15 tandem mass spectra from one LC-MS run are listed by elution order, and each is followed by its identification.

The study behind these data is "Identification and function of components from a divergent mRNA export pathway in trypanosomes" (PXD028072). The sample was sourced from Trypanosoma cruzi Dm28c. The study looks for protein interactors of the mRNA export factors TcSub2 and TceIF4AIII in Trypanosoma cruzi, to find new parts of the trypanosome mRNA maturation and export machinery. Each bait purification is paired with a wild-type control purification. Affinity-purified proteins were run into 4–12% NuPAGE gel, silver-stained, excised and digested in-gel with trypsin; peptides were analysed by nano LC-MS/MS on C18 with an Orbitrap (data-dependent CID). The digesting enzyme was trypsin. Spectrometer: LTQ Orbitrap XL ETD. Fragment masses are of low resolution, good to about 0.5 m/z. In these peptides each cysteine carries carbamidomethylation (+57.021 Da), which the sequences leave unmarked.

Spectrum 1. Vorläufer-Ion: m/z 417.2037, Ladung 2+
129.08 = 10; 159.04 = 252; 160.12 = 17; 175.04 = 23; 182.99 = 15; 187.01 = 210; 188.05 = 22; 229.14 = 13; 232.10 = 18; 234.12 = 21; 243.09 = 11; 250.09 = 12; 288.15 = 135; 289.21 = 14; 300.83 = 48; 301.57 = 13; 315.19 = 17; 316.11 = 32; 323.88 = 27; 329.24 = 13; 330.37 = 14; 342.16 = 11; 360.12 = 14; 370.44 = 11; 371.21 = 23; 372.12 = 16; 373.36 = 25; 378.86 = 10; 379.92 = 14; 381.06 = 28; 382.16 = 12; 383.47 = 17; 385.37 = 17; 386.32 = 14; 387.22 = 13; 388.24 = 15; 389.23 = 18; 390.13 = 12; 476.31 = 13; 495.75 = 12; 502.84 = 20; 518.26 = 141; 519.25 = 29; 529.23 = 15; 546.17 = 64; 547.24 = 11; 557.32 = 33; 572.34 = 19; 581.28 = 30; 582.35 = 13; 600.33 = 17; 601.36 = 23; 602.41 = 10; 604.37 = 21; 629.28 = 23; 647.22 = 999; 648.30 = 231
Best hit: SVEDDIR 95%
Order not fixed by the main ion series: S1-V2
Annotated peaks: 159.04 -> a2, 175.04 -> y1, 187.01 -> b2, 288.15 -> y2 or a3, 316.11 -> b3, 518.26 -> y4, 519.25 -> y4 13C, 546.17 -> b5, 547.24 -> b5 13C, 629.28 -> y5-H2O, 647.22 -> y5, 648.30 -> y5 13C

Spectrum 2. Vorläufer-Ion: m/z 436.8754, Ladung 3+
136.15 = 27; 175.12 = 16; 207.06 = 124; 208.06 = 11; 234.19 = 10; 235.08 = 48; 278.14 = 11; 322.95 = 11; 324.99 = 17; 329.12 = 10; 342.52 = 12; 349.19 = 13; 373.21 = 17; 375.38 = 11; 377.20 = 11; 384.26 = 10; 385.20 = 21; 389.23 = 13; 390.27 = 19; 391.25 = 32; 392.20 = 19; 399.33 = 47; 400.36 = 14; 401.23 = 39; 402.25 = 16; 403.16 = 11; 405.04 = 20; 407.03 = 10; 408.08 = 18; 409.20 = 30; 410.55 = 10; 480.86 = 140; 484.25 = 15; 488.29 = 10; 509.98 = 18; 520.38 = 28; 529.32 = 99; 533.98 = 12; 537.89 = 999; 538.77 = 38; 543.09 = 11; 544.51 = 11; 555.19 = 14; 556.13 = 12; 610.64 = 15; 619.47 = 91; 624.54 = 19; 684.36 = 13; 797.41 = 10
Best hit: AYNYLDHAWR 99%
Order not fixed by the main ion series: L5-R10
Annotated peaks: 136.15 -> Y immonium, 207.06 -> a2, 235.08 -> b2, 399.33 -> y6++, 480.86 -> y7++, 537.89 -> y8++, 619.47 -> y9++

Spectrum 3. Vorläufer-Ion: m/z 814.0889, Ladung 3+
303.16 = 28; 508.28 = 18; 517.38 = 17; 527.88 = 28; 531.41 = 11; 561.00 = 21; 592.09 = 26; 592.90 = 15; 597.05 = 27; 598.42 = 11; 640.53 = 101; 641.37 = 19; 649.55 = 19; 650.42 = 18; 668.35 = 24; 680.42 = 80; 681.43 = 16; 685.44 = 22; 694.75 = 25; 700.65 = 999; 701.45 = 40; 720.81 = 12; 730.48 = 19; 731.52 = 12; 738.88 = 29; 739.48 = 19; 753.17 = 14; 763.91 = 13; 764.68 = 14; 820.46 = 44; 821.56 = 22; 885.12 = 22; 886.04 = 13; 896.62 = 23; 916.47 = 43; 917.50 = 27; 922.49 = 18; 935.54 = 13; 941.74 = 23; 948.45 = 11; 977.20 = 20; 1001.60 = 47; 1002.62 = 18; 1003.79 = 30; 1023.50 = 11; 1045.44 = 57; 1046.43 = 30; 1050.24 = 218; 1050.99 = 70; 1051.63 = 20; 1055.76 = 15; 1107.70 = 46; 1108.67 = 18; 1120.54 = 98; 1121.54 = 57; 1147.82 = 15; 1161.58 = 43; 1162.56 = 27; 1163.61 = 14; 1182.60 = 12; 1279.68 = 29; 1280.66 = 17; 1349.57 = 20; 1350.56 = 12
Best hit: LLDPPLHEFVPHEDAAQAELAK 99%
Order not fixed by the main ion series: P5-L6, H7-V10, P11-H12, A15-K22
Annotated peaks: 640.53 -> y12++, 700.65 -> y19+++, 738.88 -> y20+++, 820.46 -> b14++, 896.62 -> y16++, 916.47 -> y9, 917.50 -> y9 13C, 1001.60 -> y18++, 1045.44 -> y10, 1046.43 -> y10 13C, 1050.24 -> y19++, 1107.70 -> y20++, 1161.58 -> b10, 1162.56 -> b10 13C, 1279.68 -> y12, 1280.66 -> y12 13C

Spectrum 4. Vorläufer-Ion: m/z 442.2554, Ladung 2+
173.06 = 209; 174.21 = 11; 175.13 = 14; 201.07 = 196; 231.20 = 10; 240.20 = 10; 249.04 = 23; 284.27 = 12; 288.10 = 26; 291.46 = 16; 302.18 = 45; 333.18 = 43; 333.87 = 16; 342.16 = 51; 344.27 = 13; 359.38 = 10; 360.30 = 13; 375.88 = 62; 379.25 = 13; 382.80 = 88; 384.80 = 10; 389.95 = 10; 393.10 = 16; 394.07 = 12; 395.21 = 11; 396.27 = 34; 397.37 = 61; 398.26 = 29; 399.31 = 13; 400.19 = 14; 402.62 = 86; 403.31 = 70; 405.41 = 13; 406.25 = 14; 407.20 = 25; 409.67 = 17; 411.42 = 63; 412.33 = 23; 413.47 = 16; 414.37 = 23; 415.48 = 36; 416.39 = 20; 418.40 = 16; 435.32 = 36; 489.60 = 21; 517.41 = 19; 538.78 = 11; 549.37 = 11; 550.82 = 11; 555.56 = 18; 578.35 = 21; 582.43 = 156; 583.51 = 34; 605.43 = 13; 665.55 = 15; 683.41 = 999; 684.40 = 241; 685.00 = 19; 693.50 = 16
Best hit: TVTFFLR 95%
Order not fixed by the main ion series: T1-V2, L6-R7
Annotated peaks: 173.06 -> a2, 201.07 -> b2, 288.10 -> y2, 302.18 -> b3, 382.80 -> y6-H2O++, 435.32 -> y3, 578.35 -> b5-H2O, 582.43 -> y4, 583.51 -> y4 13C, 683.41 -> y5, 684.40 -> y5 13C

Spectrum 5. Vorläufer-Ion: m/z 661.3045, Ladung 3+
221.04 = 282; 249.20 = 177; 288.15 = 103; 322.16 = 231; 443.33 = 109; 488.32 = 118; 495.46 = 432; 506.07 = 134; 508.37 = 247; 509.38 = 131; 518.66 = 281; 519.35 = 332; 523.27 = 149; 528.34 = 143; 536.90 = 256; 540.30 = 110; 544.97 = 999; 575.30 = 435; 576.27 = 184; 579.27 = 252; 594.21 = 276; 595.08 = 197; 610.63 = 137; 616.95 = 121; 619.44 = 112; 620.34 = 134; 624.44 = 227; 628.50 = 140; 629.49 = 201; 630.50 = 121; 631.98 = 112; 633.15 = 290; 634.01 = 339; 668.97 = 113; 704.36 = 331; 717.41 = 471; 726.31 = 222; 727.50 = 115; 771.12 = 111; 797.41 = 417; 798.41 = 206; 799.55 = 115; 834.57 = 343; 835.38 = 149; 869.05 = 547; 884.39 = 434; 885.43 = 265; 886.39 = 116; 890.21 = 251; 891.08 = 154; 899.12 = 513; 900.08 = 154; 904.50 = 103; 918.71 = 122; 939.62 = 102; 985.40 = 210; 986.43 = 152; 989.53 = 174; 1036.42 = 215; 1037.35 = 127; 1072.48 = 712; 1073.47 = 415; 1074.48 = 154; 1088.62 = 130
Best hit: NMNAKEEFDWAAGELEK 99%
Order not fixed by the main ion series: N1-M2, N3-D9, G13-E14, L15-E16
Annotated peaks: 540.30 -> b9++, 575.30 -> y5, 576.27 -> y5 13C, 624.44 -> b10-H2O++, 633.15 -> b10++, 668.97 -> b11++, 704.36 -> b12++, 717.41 -> y7, 797.41 -> b14++, 869.05 -> y15++, 918.71 -> b16++

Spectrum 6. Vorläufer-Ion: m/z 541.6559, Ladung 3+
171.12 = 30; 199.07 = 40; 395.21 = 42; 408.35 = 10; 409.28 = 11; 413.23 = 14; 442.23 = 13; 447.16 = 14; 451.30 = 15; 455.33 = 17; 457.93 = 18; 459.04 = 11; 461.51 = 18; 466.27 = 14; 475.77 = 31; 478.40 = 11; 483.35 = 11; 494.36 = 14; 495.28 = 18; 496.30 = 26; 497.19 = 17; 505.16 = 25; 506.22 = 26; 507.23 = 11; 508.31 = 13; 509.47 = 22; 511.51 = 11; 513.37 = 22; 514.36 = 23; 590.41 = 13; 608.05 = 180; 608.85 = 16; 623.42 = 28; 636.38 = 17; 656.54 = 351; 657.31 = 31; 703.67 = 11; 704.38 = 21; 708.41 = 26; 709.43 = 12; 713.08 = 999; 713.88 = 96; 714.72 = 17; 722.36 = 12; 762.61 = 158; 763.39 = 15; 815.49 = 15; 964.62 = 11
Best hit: VVIPHIELVEYLAK 99%
Order not fixed by the main ion series: H5-E7, L8-V9, E10-K14
Annotated peaks: 171.12 -> a2, 199.07 -> b2, 395.21 -> b7++, 475.77 -> y12+++, 608.05 -> y10++, 623.42 -> y5, 656.54 -> y11++, 713.08 -> y12++, 762.61 -> y13++

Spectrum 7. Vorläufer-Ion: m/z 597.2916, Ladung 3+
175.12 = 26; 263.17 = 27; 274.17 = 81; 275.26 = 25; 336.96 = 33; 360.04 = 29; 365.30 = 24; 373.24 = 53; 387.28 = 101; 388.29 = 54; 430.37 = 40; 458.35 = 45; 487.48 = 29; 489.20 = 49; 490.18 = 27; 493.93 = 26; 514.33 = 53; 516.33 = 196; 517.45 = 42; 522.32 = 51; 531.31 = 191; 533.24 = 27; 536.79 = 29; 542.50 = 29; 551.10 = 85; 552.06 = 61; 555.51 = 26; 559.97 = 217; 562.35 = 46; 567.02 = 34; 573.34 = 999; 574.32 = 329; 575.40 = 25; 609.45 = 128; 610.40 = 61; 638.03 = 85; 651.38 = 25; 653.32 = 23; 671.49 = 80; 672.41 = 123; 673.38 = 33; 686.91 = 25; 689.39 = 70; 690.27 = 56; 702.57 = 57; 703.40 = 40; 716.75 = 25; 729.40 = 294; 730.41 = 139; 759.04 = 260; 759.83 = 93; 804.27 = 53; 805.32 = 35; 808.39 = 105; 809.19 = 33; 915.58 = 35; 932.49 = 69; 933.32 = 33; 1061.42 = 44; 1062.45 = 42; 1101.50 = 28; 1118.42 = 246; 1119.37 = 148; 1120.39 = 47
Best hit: DPFESIDQEGVGELVR 99%
Order not fixed by the main ion series: D1-E4, S5-I6
Annotated peaks: 175.12 -> y1, 274.17 -> y2, 387.28 -> y3, 489.20 -> b4, 493.93 -> y9++, 516.33 -> y4, 517.45 -> y4 13C, 531.31 -> b9++, 551.10 -> y10++ or b10-H2O++, 559.97 -> b10++, 573.34 -> y5, 574.32 -> y5 13C, 609.45 -> b11++, 638.03 -> b12++, 651.38 -> y12++, 672.41 -> y6, 673.38 -> y6 13C, 689.39 -> b6, 729.40 -> y7, 730.41 -> y7 13C, 759.04 -> b14++, 804.27 -> b7, 805.32 -> b7 13C, 808.39 -> b15++, 932.49 -> b8, 933.32 -> b8 13C, 1061.42 -> b9, 1118.42 -> b10, 1119.37 -> b10 13C

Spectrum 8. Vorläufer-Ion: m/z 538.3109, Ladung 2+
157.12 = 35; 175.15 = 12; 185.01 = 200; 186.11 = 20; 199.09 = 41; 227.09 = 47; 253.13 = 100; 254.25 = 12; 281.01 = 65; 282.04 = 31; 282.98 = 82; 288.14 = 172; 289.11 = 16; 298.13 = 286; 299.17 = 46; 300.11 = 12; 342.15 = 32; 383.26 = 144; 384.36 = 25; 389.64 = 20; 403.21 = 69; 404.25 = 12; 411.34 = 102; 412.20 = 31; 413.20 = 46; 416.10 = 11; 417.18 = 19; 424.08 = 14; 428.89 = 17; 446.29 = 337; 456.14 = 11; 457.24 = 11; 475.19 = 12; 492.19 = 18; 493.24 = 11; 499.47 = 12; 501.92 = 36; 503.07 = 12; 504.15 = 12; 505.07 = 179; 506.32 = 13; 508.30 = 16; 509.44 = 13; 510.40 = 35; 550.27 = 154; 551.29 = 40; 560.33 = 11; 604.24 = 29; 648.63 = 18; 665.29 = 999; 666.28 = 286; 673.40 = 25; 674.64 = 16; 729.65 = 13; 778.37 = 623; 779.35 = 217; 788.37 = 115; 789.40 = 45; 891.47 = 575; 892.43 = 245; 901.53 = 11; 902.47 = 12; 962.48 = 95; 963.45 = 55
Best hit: IALIDFDLR 99%
Order not fixed by the main ion series: L8-R9
Annotated peaks: 185.01 -> b2, 288.14 -> y2, 298.13 -> b3, 383.26 -> a4, 389.64 -> y6++, 403.21 -> y3, 404.25 -> y3 13C, 411.34 -> b4, 412.20 -> b4 13C, 446.29 -> y7++, 550.27 -> y4, 551.29 -> y4 13C, 665.29 -> y5, 666.28 -> y5 13C, 673.40 -> b6, 778.37 -> y6, 779.35 -> y6 13C, 788.37 -> b7, 789.40 -> b7 13C, 891.47 -> y7, 892.43 -> y7 13C, 962.48 -> y8, 963.45 -> y8 13C

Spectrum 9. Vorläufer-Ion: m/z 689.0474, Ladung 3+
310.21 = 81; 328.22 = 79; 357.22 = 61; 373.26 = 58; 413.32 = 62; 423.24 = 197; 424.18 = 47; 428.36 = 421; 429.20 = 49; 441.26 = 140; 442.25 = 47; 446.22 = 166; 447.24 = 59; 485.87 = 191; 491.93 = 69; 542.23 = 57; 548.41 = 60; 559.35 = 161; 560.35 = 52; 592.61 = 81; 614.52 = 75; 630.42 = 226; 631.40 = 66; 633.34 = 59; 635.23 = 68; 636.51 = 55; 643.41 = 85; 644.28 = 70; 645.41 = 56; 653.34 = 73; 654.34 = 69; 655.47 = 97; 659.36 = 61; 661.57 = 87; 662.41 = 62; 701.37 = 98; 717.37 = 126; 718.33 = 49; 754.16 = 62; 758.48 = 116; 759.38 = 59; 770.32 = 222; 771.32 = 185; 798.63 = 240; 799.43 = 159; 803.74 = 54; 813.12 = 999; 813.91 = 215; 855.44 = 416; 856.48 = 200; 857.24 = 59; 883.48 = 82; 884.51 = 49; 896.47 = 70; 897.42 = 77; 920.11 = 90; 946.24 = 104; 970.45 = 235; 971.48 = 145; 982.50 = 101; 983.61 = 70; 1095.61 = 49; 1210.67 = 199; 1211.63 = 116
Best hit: LITIPCGQVIDPGAAWVVR 99%
Order not fixed by the main ion series: P5-Q8
Annotated peaks: 310.21 -> b3-H2O, 328.22 -> b3, 373.26 -> y3, 413.32 -> a4, 423.24 -> b4-H2O, 424.18 -> b4-H2O 13C, 428.36 -> y8++, 441.26 -> b4, 442.25 -> b4 13C, 485.87 -> y9++, 491.93 -> b9++, 548.41 -> b10++, 559.35 -> y4, 560.35 -> y4 13C, 630.42 -> y5, 631.40 -> y5 13C, 701.37 -> y6, 758.48 -> y7, 759.38 -> y7 13C, 813.12 -> y15++, 855.44 -> y8, 856.48 -> y8 13C, 883.48 -> b8, 884.51 -> b8 13C, 896.47 -> b17++, 920.11 -> y17++, 946.24 -> b18++, 970.45 -> y9, 971.48 -> y9 13C, 982.50 -> b9, 983.61 -> b9 13C, 1095.61 -> b10, 1210.67 -> b11, 1211.63 -> b11 13C

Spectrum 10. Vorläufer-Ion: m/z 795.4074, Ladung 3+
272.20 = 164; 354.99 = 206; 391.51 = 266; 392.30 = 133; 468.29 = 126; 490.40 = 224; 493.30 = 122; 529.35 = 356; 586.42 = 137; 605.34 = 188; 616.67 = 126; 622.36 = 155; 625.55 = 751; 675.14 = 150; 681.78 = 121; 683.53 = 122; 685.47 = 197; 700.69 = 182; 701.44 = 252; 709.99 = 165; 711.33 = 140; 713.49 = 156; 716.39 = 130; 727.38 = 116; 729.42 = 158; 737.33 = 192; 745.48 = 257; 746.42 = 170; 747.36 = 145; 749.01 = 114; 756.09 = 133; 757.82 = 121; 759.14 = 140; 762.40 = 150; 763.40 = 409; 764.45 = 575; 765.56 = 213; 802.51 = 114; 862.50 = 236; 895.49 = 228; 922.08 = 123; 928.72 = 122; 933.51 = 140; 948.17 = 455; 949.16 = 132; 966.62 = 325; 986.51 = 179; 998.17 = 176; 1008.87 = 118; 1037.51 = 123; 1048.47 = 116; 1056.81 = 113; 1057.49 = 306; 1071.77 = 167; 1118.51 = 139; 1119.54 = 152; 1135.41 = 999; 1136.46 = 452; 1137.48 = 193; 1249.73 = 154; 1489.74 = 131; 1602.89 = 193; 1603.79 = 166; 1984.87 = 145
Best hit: TEMGMNVCLVPSVALPGVGSIPR 90%
Order not fixed by the main ion series: T1-V7, C8-L9, P11-V13, G17-V18, G19-I21, P22-R23
Annotated peaks: 272.20 -> y2, 529.35 -> y5, 616.67 -> b11++ or y13-H2O++, 625.55 -> y13++, 675.14 -> y14++, 685.47 -> y7, 709.99 -> b13++, 745.48 -> b14++, 763.40 -> b7, 764.45 -> y8-H2O, 765.56 -> y8-H2O 13C, 895.49 -> y9, 928.72 -> b18++, 948.17 -> b19-H2O++, 966.62 -> y10, 1057.49 -> b21++, 1118.51 -> b10-NH3, 1135.41 -> b10, 1136.46 -> b10 13C, 1249.73 -> y13, 1489.74 -> b14, 1602.89 -> b15, 1603.79 -> b15 13C

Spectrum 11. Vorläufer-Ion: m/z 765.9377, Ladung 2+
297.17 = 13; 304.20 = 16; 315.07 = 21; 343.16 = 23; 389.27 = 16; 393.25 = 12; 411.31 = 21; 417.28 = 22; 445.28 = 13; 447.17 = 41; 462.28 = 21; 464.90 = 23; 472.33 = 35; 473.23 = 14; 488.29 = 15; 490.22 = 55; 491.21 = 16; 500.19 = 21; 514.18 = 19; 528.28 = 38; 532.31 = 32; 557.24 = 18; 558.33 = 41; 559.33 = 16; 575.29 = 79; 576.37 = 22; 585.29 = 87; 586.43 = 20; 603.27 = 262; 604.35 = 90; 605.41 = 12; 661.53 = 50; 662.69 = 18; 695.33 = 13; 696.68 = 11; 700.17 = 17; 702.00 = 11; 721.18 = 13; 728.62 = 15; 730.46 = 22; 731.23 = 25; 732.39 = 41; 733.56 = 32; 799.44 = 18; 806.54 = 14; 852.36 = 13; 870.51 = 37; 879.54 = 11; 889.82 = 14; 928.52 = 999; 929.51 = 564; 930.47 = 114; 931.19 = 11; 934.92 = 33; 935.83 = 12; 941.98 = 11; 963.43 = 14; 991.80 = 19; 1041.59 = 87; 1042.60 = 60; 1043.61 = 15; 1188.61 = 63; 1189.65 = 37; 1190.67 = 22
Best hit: ADGVFIPVAPYLLR 99%
Order not fixed by the main ion series: D2-V4, P7-V8, P10-R14
Annotated peaks: 315.07 -> a4, 343.16 -> b4, 462.28 -> a5, 464.90 -> y8++, 472.33 -> b5-H2O, 473.23 -> b5-H2O 13C, 490.22 -> b5, 491.21 -> b5 13C, 575.29 -> a6, 585.29 -> b6-H2O, 586.43 -> b6-H2O 13C, 603.27 -> b6, 604.35 -> b6 13C, 730.46 -> y13++, 732.39 -> y6, 870.51 -> b9, 928.52 -> y8, 929.51 -> y8 13C, 1041.59 -> y9, 1042.60 -> y9 13C, 1188.61 -> y10, 1189.65 -> y10 13C

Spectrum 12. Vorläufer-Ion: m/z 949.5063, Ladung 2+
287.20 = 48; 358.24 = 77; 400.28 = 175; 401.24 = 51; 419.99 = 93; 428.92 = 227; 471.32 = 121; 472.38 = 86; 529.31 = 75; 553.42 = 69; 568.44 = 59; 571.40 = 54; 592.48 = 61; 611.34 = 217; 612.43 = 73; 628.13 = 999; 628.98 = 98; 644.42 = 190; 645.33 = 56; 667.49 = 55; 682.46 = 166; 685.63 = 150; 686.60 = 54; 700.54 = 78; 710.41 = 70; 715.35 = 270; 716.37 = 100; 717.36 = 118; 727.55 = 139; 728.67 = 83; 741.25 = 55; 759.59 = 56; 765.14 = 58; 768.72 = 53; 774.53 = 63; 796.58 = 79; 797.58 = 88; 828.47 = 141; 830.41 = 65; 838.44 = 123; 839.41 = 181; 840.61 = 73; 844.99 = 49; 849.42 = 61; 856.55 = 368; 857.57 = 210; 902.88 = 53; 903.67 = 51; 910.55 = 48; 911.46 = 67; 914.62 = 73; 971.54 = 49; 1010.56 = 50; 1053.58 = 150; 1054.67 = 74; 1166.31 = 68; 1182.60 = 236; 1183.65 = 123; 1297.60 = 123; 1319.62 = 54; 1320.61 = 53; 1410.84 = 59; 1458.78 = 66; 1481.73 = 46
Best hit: (+42.01)-MIIEDAIVDEVPTVRR 99%
Order not fixed by the main ion series: M1-I2, V11-R16
Annotated peaks: 287.20 -> b2, 400.28 -> b3, 401.24 -> b3 13C, 529.31 -> b4, 592.48 -> y10++, 611.34 -> y5-NH3, 612.43 -> y5-NH3 13C, 628.13 -> y11++, 644.42 -> b5, 645.33 -> b5 13C, 685.63 -> y12++, 710.41 -> y6-NH3, 715.35 -> b6, 716.37 -> b6 13C, 727.55 -> y6, 728.67 -> y6 13C, 797.58 -> y14-H2O++, 828.47 -> b7, 838.44 -> y7-H2O, 856.55 -> y7, 857.57 -> y7 13C, 910.55 -> b8-NH3, 971.54 -> y8, 1053.58 -> y9-NH3, 1054.67 -> y9-NH3 13C, 1481.73 -> y13-NH3

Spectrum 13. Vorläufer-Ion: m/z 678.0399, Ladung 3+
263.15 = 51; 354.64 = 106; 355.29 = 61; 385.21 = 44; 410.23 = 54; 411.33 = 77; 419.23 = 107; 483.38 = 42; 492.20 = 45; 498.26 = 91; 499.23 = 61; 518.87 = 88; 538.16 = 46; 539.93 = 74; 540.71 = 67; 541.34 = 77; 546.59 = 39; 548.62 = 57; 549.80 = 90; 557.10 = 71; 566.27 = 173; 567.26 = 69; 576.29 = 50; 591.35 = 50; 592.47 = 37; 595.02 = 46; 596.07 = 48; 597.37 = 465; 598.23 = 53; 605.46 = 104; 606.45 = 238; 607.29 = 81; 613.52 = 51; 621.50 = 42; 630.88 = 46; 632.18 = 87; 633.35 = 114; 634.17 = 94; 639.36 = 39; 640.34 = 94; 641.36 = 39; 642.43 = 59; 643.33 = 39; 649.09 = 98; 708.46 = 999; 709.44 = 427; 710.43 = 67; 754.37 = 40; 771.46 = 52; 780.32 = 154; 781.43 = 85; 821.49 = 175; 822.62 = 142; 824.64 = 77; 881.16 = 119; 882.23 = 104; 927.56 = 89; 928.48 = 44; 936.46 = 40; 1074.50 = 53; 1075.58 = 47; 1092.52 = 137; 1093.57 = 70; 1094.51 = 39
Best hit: DPHASM(+15.99)VGWTILPIILPR 90%
Order not fixed by the main ion series: D1-V7, G8-T10, P13-I14, P17-R18
Annotated peaks: 354.64 -> y6++, 385.21 -> y3, 498.26 -> y4, 549.80 -> b10++, 597.37 -> b11-H2O++, 606.45 -> b11++, 640.34 -> y11++, 708.46 -> y6, 709.44 -> y6 13C, 821.49 -> y7, 881.16 -> b16++

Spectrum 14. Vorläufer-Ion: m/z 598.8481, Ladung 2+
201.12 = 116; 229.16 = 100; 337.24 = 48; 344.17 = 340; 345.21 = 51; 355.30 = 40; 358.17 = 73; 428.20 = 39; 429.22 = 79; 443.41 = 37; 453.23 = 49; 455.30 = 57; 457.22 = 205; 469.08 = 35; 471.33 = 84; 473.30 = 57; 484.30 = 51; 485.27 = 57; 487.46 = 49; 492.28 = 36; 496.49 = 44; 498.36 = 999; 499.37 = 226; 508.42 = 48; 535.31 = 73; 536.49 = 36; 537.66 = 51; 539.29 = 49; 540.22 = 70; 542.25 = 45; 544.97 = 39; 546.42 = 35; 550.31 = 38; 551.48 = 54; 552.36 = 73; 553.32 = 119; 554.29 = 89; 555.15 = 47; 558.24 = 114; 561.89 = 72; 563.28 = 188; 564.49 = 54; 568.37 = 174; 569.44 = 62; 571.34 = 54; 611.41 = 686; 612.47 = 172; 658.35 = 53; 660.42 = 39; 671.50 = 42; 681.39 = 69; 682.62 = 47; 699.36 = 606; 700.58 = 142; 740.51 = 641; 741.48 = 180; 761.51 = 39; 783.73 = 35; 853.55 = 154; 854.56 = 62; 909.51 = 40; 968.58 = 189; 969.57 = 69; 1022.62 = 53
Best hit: DLDLEIPLLR 99%
Order not fixed by the main ion series: D1-L2, P7-L8
Annotated peaks: 201.12 -> a2, 229.16 -> b2, 344.17 -> b3, 429.22 -> a4, 457.22 -> b4, 498.36 -> y4, 499.37 -> y4 13C, 558.24 -> a5, 568.37 -> b5-H2O, 569.44 -> b5-H2O 13C, 611.41 -> y5, 612.47 -> y5 13C, 681.39 -> b6-H2O, 699.36 -> b6, 740.51 -> y6, 741.48 -> y6 13C, 853.55 -> y7, 854.56 -> y7 13C, 909.51 -> b8, 968.58 -> y8, 969.57 -> y8 13C, 1022.62 -> b9

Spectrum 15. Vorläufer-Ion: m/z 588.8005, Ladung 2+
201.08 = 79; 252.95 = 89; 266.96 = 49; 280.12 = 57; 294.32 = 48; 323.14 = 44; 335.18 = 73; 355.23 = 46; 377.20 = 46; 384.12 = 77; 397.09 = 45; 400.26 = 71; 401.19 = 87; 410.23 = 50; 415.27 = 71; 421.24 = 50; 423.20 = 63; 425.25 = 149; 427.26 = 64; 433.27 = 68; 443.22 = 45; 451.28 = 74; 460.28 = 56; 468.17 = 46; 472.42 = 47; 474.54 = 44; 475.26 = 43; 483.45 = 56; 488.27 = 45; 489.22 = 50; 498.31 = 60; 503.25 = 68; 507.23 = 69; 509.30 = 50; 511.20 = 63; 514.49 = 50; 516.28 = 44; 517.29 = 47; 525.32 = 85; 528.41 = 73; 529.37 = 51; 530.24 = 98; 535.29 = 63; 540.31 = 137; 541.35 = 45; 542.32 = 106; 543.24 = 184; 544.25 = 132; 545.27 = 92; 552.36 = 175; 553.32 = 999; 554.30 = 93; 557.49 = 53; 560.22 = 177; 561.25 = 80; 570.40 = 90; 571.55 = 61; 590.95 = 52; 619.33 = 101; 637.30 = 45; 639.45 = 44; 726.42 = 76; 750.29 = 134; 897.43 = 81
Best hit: (-17.03)-QPIESVIFNF 90%
Order not fixed by the main ion series: Q1-E4, N9-F10
Annotated peaks: 280.12 -> y2, 410.23 -> y3-NH3, 423.20 -> a4, 427.26 -> y3, 433.27 -> b4-H2O, 451.28 -> b4, 540.31 -> y4, 541.35 -> y4 13C, 619.33 -> b6-H2O, 637.30 -> b6, 639.45 -> y5, 726.42 -> y6, 750.29 -> b7, 897.43 -> b8